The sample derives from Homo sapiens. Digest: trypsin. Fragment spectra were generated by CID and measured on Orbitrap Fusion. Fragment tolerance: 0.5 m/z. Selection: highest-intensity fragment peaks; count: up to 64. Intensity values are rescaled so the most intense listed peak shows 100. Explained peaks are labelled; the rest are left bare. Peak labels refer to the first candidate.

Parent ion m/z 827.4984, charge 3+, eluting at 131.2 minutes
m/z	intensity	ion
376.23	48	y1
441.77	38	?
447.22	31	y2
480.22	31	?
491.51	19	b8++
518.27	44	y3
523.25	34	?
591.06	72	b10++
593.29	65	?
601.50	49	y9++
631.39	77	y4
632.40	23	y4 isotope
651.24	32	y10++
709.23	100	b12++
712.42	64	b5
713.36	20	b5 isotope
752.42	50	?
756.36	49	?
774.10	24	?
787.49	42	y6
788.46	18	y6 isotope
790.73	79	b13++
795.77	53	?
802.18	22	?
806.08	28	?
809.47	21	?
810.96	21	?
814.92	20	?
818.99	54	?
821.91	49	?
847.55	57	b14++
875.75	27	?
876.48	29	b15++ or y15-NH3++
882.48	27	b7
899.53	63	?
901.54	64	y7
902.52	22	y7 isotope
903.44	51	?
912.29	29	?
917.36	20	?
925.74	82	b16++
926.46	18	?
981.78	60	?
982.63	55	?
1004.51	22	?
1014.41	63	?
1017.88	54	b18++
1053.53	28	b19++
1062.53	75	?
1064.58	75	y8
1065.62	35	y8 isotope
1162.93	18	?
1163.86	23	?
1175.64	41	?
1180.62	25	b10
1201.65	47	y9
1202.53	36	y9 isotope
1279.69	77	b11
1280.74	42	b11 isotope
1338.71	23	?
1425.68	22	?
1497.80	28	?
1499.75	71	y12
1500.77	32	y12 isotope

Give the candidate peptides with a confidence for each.
1. (+229.16)-AVQLAIGVQAVHYNGVLAAK(+229.16) (confidence 99%)